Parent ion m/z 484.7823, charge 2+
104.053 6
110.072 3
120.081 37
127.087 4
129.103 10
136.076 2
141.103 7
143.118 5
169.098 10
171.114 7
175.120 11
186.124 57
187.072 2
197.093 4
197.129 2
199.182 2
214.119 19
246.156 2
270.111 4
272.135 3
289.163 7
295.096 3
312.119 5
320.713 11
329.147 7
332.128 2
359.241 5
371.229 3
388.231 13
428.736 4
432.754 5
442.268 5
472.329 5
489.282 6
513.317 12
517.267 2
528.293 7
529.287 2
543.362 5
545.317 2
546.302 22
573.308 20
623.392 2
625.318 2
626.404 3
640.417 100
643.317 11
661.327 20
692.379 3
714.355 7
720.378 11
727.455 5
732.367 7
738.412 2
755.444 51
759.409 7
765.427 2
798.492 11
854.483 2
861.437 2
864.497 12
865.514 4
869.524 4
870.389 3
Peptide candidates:
1. NVDPALLAR (99%)
PTMs: none; Molecular formula: C42H73N13O13; Monoisotopic mass: 967.5451 Da; Share of listed intensity explained: 49%; Bonds covered: 7 of 8; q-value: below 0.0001; Species: Nitratidesulfovibrio vulgaris; Observed mass: 967.550 Da
Ion assignments:
PA-CO internal	141.10
PA internal	169.10
y1	175.12
a2	186.12
b2-NH3	197.09
b2	214.12
y2	246.16
b3-NH3	312.12
y6^2	320.71
b3	329.15
y3	359.24
y4	472.33
y5	543.36
y6-NH3	623.39
y6	640.42
y7-NH3	738.41
y7	755.44
Likely co-fragmented peptide: KLEAMFADGTVNR/3 at m/z 484.58, with y2 289.16, b3 371.23, y3 388.23, b4 442.27, y4 489.28, y5 546.30, b5 573.31, y6 661.33, b6 720.38, y7 732.37

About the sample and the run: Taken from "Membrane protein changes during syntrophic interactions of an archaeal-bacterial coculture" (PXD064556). The study covers Nitratidesulfovibrio vulgaris str. Hildenborough and Methanococcus maripaludis S2. Protein digestion was performed with trypsin. Note that the data were acquired on Orbitrap Exploris 480 with HCD fragmentation.